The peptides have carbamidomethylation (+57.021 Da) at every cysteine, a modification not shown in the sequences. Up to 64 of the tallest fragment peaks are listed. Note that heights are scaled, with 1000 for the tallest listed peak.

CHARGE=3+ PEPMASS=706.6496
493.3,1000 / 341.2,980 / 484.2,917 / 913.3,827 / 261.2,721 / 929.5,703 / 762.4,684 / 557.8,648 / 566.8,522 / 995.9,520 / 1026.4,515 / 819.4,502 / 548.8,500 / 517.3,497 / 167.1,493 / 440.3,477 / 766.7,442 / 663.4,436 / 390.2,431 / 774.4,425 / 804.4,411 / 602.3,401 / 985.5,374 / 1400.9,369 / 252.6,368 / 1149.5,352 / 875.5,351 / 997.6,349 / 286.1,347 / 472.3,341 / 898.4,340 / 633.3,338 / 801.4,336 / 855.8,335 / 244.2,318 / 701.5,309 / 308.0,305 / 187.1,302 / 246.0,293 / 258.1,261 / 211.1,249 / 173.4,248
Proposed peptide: unknown
Observed mass: 2116.927 Da

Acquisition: Organism: Plasmodium berghei anka. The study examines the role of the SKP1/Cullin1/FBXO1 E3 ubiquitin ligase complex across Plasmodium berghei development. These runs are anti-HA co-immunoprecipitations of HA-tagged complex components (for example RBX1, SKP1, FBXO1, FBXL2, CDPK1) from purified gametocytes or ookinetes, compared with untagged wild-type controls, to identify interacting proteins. Recorded for this sample: strain: ANKA; extract: anti-HA co-immunoprecipitation. Fragment tolerance: 0.5 m/z.